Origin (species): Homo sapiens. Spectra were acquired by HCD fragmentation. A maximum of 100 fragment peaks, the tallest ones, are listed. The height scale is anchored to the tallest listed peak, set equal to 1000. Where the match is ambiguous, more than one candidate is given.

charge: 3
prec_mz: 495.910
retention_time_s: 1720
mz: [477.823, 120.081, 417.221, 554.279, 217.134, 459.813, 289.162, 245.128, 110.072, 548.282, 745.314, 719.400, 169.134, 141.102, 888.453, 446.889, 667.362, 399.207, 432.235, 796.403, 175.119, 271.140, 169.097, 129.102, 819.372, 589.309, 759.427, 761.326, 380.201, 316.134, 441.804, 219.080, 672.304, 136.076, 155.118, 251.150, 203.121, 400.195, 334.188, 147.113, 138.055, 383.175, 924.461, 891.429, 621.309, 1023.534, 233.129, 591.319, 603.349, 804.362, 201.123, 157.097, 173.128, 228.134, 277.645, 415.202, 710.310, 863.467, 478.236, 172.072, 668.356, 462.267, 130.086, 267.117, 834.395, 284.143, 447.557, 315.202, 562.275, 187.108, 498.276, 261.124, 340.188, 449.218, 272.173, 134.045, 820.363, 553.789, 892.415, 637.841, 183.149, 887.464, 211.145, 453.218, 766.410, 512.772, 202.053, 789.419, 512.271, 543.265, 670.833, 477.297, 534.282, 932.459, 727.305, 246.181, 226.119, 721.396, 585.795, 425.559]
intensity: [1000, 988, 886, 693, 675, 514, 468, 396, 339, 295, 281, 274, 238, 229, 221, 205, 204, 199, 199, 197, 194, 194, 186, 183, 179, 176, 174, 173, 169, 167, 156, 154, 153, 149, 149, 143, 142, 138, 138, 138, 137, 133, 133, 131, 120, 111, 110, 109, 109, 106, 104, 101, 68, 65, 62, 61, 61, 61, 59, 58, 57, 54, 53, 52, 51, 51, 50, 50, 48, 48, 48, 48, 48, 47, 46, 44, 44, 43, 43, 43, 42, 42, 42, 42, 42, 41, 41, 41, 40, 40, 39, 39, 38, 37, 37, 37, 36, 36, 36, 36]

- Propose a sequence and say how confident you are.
  * FPAM[Oxidation]VQELHQGGR, probability 90%

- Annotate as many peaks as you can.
  175.119 -> y1 | 289.162 -> y3 | 417.221 -> y4 | 554.279 -> y5 | 277.645 -> y5++ | 667.362 -> y6 | 334.188 -> y6++ | 796.403 -> y7 | 924.461 -> y8 | 1023.534 -> y9 | 512.271 -> y9++ | 585.795 -> y10++ | 621.309 -> y11++ | 446.889 -> y12+++ | 245.128 -> b2 | 562.275 -> b5 | 819.372 -> b7 | 932.459 -> b8 | 399.207 -> y4-H2O | 400.195 -> y4-NH3 | 553.789 -> y10-CH4SO++ | 589.309 -> y11-CH4SO++ | 672.304 -> b6-H2O | 217.134 -> a2 | 141.102 -> internal PA-CO | 169.097 -> internal PA | 219.080 -> internal AM[Oxidation] | 228.134 -> internal VQ | 251.150 -> internal LH | 316.134 -> internal PAM[Oxidation] | 415.202 -> internal PAM[Oxidation]V | 110.072 -> H immonium | 120.081 -> F immonium | 512.772 -> y9++ isotope